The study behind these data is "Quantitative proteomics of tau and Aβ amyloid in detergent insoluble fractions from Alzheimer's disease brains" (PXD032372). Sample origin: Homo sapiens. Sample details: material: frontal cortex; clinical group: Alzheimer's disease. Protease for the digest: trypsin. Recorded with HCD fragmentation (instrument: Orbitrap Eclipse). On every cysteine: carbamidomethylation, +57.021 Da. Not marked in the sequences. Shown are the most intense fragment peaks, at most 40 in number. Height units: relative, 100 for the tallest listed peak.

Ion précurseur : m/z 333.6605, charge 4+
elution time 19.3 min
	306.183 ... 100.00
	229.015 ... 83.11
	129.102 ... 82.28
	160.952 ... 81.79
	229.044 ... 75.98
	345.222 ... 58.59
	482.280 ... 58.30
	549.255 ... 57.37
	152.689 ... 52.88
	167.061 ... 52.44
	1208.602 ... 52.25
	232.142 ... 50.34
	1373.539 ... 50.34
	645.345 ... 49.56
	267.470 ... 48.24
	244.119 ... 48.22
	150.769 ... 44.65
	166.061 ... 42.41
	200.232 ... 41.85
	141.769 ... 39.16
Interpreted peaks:
y(3)+	345.222
y(4)+	482.280
y(9)++	549.255
y(2)+	232.142
y(5)+	645.345
Assignment: PHGEHEYHLGR [confident]
Chemical formula: C58H82N20O17
Calculated mass: 1330.6167 Da
Bonds covered: 5 of 10
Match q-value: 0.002
From protein: Ras/Rap GTPase-activating protein SynGAP (SYNGAP1, Q96PV0)
Taxon: Homo sapiens
Observed mass: 1330.613 Da